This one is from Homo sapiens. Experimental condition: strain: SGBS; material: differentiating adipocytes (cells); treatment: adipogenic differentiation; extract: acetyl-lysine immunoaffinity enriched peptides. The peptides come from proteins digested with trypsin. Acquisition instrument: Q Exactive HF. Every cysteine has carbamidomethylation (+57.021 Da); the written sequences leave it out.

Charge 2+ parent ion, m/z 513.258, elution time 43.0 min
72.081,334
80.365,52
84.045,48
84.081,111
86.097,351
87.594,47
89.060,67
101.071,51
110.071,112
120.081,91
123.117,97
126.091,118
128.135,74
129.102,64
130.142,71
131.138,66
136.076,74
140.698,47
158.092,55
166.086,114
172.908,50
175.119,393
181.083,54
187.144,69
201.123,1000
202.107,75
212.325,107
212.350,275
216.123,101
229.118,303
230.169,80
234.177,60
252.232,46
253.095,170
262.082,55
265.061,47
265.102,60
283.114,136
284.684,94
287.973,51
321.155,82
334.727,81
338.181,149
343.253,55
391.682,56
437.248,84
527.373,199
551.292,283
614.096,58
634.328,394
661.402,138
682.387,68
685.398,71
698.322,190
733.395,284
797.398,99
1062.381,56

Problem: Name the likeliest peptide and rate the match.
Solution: {"DLVM[Oxidation]NVYR": "99%"}

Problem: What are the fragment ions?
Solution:
72.081,immonium V
86.097,immonium L/I
136.076,immonium Y
158.092,y_1-17
175.119,y_1
201.123,a_2
229.118,b_2
321.155,y_2-17
338.181,y_2
437.248,y_3
551.292,y_4
634.328,y_5-64
698.322,y_5
733.395,y_6-64
797.398,y_6

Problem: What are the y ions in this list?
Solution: y1, y2, y3, y4, y5 and y6.